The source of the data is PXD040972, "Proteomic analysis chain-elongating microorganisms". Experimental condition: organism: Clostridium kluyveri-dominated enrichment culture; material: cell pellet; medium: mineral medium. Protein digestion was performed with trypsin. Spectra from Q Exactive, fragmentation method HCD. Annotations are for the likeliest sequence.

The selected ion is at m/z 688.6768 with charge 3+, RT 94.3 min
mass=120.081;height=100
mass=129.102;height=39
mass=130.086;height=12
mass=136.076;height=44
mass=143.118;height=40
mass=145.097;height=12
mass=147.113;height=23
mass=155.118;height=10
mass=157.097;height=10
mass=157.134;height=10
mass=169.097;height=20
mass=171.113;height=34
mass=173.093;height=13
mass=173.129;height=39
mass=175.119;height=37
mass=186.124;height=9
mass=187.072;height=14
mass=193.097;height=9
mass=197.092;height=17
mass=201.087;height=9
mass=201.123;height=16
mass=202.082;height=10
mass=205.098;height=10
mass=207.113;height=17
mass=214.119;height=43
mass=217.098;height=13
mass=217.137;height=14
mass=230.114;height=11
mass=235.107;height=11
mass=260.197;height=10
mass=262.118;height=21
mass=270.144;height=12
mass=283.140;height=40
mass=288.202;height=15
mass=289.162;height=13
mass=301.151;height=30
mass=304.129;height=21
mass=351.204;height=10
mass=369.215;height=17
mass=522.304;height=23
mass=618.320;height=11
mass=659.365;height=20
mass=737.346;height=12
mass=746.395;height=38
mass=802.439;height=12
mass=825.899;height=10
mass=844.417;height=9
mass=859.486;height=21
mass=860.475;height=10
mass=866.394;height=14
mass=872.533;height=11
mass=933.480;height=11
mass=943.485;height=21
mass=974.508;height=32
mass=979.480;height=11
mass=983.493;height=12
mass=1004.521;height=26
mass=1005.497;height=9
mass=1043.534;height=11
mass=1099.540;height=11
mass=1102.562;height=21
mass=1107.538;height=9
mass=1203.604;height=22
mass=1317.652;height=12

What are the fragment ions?
120.081 [immonium F], 214.119 [b2], 283.140 [b3-H2O], 746.395 [y6], 175.119 [y1], 974.508 [y8], 301.151 [b3], 522.304 [y4], 1203.604 [y10], 859.486 [y7], 1102.562 [y9], 659.365 [y5], 197.092 [b2-NH3], 288.202 [y2], 1317.652 [y11], 825.899 [y14++], 186.124 [a2]

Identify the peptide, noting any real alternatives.
  VNSIGEFNTQDISHSFIR, 99%

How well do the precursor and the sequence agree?
The theoretical value, m/z 688.6763, yields a relative error of +0.7 ppm.